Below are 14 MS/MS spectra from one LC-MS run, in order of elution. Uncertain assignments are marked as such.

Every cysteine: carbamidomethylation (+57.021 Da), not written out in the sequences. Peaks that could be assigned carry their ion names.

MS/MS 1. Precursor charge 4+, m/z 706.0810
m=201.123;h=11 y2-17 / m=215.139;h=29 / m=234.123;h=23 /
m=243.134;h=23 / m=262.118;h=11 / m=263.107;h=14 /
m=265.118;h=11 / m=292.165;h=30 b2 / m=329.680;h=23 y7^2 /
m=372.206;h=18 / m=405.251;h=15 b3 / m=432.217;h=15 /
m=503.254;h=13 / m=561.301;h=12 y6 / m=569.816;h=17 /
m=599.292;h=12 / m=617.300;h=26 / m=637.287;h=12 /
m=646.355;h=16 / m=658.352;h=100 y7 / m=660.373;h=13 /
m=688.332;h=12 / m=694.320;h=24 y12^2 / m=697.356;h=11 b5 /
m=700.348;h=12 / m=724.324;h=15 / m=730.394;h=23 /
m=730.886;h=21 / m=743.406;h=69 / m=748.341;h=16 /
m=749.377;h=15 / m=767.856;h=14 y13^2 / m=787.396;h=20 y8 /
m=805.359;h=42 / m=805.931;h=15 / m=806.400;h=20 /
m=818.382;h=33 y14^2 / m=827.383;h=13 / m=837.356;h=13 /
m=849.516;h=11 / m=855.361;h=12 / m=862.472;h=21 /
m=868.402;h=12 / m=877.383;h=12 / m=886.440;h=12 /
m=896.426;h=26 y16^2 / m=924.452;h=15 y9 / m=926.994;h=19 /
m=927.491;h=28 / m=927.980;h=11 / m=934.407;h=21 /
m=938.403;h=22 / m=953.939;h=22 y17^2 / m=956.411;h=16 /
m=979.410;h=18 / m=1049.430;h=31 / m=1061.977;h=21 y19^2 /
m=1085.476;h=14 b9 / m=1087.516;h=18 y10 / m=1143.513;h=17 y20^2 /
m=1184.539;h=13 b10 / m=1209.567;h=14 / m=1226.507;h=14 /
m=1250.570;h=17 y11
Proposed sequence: YKIEYSEDGVTFHYYHEPGQSAAK at M+2 (low, 50%) / YKLEYSEDGVTFHYYHEPGQSAAK at M+2 (low, 50%)
The sequence fits with Ile and with Leu.
Neutral mass: 2820.295 Da (M+2 peak)

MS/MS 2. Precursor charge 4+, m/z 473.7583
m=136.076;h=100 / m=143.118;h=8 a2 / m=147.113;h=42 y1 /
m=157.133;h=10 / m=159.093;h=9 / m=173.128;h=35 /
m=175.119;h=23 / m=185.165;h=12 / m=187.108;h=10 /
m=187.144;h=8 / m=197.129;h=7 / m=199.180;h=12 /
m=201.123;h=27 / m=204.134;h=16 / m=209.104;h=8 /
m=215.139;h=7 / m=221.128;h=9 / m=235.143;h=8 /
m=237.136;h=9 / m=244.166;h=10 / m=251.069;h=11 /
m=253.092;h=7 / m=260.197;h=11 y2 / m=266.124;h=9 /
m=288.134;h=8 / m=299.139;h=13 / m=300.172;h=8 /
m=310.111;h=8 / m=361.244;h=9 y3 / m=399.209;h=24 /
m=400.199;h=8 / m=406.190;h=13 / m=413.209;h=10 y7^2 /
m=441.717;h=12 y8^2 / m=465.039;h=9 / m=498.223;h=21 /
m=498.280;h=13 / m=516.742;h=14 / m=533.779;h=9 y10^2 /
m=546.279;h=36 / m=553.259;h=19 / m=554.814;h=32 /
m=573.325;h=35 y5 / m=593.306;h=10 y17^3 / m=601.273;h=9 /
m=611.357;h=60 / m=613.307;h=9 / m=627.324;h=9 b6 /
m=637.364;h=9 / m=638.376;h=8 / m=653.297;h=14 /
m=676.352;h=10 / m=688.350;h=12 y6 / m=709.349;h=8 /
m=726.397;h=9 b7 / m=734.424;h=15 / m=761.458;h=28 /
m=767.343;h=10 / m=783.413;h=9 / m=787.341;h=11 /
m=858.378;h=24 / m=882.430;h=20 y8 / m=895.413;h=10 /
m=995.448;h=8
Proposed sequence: IGAHTFVVAIGHDPDTLK at M+1 (very high, 99%)
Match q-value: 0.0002
Neutral mass: 1891.004 Da (M+1 peak)

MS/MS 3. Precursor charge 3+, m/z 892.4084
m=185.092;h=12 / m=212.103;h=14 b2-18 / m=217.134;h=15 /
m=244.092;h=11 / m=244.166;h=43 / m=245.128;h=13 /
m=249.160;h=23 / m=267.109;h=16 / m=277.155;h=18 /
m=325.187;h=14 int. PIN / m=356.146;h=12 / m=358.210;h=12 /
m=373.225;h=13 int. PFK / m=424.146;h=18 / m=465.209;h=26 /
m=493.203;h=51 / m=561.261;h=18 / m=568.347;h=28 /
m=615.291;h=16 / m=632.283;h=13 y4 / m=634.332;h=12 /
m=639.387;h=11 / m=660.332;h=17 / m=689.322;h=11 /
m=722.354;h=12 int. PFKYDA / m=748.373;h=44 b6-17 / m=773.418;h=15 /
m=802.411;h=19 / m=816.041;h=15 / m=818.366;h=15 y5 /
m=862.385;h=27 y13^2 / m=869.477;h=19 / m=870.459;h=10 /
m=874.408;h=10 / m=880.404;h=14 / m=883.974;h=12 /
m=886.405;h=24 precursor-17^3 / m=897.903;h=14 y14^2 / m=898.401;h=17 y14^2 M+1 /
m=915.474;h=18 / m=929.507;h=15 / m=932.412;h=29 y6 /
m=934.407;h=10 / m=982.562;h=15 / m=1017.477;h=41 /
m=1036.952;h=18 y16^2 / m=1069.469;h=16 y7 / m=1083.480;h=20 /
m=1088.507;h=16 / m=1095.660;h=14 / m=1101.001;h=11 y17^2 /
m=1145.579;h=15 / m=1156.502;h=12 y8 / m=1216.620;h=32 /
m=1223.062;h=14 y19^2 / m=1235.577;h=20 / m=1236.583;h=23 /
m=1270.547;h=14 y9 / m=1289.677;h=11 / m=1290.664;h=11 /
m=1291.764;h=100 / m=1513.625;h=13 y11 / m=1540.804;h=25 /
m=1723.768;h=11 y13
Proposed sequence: QTPFKYDAPINENSHNWYMYR at M+1 (very high, 98%)
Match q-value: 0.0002
Neutral mass: 2674.203 Da (M+1 peak)

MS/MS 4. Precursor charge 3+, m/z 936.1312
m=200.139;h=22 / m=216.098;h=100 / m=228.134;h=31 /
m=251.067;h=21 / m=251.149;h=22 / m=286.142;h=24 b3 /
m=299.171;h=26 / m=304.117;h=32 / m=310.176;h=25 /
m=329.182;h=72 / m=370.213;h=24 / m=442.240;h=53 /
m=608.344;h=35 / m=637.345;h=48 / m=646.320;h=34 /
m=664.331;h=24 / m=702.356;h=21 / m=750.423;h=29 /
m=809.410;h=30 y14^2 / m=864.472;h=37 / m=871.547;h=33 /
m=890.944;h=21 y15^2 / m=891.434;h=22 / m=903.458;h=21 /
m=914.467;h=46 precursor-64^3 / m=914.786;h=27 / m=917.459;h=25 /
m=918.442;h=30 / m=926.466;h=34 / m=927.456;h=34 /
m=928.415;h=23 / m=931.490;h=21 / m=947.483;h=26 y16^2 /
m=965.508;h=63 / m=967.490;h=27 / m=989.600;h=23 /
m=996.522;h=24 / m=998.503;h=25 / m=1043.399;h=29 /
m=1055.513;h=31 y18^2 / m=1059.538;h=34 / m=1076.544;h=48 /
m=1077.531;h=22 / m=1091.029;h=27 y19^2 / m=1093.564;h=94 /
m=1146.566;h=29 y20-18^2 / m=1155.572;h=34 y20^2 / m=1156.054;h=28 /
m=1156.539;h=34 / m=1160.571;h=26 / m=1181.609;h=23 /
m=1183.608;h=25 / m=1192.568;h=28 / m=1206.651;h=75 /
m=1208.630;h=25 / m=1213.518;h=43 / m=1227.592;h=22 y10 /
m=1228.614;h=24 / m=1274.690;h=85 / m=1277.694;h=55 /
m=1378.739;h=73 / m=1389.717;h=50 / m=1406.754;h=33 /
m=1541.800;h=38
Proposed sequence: IGDPLEADTLYGPVHSEM[+15.9949]AVDIYKR at M+1 (high, 90%)
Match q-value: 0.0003
Neutral mass: 2805.372 Da (M+1 peak)

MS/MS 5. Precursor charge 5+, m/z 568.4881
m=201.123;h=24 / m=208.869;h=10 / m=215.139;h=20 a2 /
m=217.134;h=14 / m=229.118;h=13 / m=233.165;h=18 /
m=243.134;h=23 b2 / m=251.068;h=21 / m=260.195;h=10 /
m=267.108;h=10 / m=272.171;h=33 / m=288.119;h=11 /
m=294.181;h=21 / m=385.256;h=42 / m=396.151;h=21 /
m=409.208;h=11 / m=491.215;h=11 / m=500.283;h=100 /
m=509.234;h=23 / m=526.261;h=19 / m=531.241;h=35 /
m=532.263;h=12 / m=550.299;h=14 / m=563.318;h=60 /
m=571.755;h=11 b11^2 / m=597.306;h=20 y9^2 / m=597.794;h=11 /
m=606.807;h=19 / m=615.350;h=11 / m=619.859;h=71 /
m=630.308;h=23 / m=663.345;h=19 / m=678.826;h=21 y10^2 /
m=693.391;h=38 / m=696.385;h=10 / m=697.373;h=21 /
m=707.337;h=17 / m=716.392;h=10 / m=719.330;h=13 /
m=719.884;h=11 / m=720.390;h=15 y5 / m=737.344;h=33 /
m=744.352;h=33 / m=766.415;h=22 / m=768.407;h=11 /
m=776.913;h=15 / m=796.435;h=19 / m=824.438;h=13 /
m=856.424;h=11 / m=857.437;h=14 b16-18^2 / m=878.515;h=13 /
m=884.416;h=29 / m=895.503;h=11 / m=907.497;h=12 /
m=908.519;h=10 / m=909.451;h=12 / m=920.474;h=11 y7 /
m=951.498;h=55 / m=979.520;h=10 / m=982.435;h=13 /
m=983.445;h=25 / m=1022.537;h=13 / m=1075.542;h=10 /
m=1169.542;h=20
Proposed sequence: LEVSEAGTHM[+15.9949]AILLYSWEAHLWHK at M+1 (low, 60%)
Neutral mass: 2837.404 Da (M+1 peak)

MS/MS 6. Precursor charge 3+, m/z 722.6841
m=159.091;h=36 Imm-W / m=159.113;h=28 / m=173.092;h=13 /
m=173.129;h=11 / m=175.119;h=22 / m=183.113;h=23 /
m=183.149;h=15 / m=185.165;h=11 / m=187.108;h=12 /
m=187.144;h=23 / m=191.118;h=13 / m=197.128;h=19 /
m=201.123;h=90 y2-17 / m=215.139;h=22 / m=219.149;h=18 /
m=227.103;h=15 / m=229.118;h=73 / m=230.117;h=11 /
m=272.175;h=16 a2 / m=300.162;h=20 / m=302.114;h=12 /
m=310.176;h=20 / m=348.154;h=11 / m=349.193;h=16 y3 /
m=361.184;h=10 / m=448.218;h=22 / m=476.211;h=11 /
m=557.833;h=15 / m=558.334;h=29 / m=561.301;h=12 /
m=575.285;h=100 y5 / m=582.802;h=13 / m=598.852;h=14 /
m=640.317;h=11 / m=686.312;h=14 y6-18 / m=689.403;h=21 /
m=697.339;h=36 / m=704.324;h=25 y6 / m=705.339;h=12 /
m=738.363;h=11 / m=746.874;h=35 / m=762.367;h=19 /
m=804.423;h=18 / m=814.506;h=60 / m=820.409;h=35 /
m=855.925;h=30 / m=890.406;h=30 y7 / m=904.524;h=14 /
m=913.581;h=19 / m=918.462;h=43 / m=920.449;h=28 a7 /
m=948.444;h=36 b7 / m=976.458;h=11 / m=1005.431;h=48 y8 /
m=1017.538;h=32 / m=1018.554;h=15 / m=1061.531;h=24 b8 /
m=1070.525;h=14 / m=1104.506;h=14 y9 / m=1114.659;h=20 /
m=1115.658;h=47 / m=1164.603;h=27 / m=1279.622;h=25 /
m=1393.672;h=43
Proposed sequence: LWFKDEELVDWEPEMAK at M+1 (high, 90%)
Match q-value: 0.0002
Neutral mass: 2165.030 Da (M+1 peak)

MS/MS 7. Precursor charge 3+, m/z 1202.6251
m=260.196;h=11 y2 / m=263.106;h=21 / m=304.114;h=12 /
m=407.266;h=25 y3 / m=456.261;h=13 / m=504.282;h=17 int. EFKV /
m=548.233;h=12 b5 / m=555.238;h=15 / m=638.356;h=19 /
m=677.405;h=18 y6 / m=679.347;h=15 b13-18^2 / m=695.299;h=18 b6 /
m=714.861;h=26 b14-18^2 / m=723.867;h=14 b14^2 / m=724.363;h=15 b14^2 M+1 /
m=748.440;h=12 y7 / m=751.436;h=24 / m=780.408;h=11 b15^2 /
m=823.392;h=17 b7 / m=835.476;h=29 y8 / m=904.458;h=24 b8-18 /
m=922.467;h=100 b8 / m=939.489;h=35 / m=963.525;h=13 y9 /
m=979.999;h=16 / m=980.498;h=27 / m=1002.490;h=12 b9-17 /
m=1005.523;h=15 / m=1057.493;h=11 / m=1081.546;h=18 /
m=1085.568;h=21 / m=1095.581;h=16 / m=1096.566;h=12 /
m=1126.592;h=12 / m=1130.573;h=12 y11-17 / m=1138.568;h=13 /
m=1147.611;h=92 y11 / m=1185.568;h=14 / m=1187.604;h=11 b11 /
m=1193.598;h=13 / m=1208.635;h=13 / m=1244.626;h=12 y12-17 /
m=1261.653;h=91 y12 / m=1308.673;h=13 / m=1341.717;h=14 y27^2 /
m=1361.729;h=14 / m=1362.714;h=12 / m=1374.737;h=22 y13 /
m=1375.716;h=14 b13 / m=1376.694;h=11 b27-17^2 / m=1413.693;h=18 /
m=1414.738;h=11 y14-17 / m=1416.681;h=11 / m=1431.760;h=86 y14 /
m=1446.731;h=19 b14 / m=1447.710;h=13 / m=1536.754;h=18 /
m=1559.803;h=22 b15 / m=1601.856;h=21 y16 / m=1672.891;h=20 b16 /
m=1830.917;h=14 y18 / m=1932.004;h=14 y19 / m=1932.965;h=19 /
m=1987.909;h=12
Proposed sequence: FAAEEFKVPPATSAIITNDGIGINPSQSAGNVFLK at M+2 (moderate, 75%) / FAAEEFKVPPATSAIITN[+0.9840]DGIGINPSQSAGNVFLK at M+1 (very low, 20%)
The extra dalton could be deamidation or an isotope peak.
Neutral mass: 3604.853 Da (M+2 peak)

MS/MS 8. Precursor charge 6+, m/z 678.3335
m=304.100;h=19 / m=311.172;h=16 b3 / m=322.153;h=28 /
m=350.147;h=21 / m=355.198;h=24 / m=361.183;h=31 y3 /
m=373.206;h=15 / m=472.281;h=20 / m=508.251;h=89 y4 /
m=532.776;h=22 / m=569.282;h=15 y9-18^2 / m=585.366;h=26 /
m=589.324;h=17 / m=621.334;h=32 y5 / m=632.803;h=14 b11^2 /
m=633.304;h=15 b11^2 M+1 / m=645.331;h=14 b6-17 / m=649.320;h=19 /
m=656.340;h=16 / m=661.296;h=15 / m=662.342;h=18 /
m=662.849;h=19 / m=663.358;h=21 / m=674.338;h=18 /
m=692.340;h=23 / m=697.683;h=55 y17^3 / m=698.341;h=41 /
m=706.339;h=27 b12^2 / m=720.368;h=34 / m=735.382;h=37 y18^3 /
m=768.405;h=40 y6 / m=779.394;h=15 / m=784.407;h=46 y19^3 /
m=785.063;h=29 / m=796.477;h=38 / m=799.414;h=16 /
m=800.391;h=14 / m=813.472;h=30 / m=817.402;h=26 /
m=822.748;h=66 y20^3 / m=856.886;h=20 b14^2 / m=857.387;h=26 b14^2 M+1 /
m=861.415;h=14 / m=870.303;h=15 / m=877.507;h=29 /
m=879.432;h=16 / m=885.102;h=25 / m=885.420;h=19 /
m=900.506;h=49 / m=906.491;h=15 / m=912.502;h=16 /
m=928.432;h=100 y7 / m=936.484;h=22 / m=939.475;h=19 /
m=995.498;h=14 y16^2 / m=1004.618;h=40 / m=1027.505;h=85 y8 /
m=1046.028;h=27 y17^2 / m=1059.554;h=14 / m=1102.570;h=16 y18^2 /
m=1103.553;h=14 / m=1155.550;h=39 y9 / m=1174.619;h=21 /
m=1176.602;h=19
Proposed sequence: NPVTHLKDPDM[+15.9949]FWDFITLRPETTHQVCFLFADR at M+2 (moderate, 80%)
Neutral mass: 4063.957 Da (M+2 peak)

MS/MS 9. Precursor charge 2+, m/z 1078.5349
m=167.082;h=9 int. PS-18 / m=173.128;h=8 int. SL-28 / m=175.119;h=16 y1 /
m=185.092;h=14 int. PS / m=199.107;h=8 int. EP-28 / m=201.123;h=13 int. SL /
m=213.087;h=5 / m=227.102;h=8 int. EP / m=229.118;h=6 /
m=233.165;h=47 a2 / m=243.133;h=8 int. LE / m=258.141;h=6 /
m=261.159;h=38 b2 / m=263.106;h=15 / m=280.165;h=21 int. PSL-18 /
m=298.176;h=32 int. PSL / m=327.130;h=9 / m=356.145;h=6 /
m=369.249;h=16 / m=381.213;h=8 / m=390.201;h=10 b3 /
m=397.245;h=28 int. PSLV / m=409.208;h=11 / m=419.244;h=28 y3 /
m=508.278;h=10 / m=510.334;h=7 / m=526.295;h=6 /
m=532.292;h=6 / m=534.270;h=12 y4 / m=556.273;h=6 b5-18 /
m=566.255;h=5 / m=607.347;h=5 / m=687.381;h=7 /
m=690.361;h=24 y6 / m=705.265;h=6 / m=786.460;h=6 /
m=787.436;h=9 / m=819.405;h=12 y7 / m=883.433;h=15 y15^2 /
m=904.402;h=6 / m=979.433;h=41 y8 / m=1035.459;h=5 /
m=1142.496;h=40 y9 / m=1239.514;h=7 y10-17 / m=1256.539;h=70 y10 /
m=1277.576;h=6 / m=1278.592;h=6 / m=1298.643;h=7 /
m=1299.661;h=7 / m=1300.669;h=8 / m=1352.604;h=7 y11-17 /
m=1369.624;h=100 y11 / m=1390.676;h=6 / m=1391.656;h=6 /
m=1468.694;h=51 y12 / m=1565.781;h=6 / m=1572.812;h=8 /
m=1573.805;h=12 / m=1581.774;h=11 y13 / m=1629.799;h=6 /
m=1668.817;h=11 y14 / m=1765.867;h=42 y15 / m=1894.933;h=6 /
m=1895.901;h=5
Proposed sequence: FLEPSLVLNYCEGVDMLR at M+1 (very high, 99%)
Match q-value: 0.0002
Neutral mass: 2155.055 Da (M+1 peak)

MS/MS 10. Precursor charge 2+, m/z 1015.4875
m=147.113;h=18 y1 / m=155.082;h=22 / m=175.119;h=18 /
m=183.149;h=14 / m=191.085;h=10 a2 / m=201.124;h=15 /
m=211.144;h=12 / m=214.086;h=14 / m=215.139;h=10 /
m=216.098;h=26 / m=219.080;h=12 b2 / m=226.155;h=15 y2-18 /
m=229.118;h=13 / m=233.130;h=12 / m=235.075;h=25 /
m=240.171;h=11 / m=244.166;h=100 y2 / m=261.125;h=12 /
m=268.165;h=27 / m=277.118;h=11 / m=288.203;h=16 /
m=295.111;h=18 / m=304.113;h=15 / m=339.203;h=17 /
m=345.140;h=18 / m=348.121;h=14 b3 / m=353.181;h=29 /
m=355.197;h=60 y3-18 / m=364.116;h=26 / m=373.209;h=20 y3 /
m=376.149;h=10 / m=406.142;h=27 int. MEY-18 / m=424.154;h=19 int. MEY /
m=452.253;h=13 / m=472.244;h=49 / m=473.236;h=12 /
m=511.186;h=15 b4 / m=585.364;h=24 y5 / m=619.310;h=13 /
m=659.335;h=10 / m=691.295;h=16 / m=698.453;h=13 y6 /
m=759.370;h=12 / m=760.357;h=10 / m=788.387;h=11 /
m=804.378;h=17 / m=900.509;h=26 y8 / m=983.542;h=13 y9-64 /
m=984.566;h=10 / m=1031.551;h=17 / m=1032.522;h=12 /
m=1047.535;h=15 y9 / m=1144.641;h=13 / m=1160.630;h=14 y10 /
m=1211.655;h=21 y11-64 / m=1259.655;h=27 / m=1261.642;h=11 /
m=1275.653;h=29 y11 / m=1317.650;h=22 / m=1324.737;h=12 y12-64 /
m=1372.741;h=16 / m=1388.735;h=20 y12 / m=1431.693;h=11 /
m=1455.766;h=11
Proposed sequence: SMEYMIDLM[+15.9949]SDIIVEPK (moderate, 65%) / SMEYM[+15.9949]IDLMSDIIVEPK (very low, 30%)
The doubt is over which residue is modified.
Neutral mass: 2028.960 Da

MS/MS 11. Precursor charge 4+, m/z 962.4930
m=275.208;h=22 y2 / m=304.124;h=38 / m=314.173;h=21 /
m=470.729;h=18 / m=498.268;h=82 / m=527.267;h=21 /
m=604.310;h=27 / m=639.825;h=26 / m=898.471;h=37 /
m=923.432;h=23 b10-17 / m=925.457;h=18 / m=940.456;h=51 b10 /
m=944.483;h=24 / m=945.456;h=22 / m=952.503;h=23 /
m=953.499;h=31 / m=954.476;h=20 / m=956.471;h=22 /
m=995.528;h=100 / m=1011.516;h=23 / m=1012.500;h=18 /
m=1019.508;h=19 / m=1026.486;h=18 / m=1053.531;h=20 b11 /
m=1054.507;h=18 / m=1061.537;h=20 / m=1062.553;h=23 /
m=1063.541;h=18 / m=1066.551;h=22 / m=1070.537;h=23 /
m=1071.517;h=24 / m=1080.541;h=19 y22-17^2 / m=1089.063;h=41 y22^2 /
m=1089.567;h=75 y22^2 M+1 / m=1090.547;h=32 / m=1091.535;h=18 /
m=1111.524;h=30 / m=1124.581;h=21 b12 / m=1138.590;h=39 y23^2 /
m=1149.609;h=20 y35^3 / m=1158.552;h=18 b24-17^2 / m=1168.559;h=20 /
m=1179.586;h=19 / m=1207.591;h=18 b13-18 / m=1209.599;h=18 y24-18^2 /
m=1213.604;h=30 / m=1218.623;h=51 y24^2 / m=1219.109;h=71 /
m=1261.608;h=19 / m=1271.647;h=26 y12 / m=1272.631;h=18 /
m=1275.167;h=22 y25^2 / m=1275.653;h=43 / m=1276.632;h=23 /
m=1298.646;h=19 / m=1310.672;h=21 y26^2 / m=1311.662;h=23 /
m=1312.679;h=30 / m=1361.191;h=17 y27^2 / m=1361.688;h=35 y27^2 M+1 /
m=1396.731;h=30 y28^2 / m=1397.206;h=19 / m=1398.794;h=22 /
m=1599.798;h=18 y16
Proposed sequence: VQNGNAVDAAIATALCVGVVNAHSAGIGGGGFMIVYDKK at M+2 (moderate, 70%) / VQNGNAVDAAIATALCVGVVN[+0.9840]AHSAGIGGGGFMIVYDKK at M+1 (very low, 20%)
The extra dalton could be deamidation or an isotope peak.
Neutral mass: 3845.943 Da (M+2 peak)

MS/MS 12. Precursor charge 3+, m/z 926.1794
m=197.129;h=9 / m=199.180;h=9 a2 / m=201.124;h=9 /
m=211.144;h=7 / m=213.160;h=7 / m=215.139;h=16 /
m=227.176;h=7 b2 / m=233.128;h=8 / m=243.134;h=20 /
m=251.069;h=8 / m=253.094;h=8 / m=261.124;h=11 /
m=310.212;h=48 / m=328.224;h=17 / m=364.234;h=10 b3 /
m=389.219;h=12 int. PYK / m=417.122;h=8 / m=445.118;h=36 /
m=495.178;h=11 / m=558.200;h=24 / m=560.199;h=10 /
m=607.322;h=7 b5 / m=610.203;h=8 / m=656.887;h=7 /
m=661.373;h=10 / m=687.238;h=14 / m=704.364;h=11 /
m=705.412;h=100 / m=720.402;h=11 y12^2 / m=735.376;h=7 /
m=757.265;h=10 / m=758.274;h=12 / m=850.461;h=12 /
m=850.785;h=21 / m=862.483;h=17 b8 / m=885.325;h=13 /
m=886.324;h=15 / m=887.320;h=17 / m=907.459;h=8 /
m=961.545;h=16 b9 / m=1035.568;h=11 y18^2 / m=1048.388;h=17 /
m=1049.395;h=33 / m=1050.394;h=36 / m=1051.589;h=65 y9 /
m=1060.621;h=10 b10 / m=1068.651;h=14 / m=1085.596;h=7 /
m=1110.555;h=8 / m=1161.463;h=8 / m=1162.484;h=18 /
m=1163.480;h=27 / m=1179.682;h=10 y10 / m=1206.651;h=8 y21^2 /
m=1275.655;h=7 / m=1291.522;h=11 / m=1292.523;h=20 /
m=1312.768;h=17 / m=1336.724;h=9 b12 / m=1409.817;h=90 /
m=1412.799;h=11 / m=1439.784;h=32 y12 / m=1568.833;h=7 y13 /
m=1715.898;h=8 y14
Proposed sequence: LLHDQVGVVVFEPYKPLFMLAFGR at M+1 (high, 90%)
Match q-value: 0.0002
Neutral mass: 2775.516 Da (M+1 peak)

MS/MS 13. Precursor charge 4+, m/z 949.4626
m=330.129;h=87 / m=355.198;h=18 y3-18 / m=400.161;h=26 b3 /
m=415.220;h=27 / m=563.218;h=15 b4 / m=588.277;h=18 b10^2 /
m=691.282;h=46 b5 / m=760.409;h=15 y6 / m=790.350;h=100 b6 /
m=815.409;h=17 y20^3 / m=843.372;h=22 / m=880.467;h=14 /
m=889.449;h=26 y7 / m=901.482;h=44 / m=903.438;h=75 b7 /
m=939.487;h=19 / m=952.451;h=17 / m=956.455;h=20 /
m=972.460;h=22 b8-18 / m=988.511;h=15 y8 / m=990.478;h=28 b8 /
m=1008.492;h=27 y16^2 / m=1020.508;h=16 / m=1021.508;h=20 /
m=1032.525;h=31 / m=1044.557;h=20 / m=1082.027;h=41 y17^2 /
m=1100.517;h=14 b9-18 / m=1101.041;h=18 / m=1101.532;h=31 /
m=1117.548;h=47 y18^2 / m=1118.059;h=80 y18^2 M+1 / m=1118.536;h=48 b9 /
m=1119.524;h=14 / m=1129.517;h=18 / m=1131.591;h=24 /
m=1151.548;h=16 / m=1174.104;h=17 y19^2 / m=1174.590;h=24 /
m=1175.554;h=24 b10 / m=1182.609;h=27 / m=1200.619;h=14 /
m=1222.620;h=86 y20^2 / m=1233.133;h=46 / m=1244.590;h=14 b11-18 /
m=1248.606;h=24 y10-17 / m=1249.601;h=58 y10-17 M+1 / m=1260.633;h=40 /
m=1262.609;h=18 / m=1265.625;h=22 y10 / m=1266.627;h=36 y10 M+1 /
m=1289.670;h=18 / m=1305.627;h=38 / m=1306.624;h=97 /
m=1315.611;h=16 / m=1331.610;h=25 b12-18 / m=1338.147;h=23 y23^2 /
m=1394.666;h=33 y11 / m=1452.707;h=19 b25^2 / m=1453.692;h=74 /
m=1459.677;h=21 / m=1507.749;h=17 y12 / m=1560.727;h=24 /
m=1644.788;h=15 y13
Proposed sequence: DFHYQVLSQGSSPLAFLEEHIENYVECVKEPK at M+2 (very high, 99%)
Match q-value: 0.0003
Neutral mass: 3793.821 Da (M+2 peak)

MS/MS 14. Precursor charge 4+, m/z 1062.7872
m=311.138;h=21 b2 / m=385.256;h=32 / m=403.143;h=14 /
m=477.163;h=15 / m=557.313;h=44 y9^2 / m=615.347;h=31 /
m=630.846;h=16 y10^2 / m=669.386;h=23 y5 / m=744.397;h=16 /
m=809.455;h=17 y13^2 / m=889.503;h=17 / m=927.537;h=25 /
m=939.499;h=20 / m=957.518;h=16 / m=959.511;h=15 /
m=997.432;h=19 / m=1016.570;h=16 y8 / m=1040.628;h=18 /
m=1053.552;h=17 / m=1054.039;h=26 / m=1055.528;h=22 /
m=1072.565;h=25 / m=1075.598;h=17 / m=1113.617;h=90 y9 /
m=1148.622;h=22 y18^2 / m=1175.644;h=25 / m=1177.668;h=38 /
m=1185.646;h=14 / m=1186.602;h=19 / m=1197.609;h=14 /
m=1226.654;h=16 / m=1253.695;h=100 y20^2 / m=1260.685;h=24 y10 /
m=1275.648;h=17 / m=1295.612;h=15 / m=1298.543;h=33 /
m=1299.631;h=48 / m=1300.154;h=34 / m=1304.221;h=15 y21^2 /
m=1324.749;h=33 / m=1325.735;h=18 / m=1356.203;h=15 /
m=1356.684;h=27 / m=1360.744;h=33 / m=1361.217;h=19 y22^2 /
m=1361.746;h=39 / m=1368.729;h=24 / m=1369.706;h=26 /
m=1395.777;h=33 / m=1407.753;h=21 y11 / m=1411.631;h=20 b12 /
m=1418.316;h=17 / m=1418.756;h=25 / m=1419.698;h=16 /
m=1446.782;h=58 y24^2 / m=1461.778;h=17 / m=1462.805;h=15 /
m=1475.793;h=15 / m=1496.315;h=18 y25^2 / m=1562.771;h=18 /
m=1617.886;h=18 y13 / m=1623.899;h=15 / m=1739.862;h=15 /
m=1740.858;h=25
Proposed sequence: FYTEEGNWDLVGNNTPIFFIRDPIFFPSFIHTQKR at M+2 (moderate, 80%) / FYTEEGN[+0.9840]WDLVGNNTPIFFIRDPIFFPSFIHTQKR at M+1 (very low, 5%)
The extra dalton could be deamidation or an isotope peak.
Neutral mass: 4247.120 Da (M+2 peak)

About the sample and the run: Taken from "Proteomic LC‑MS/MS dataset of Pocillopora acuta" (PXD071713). The analysed material came from Pocillopora acuta. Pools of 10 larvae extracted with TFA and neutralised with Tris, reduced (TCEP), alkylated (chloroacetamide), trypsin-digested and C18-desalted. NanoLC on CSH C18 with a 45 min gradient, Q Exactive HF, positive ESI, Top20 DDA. Sample conditions: material: whole larvae (pool of 10); time: stage 4 settler. Enzyme: trypsin. Instrument used: Q Exactive HF. Fragmentation used: HCD.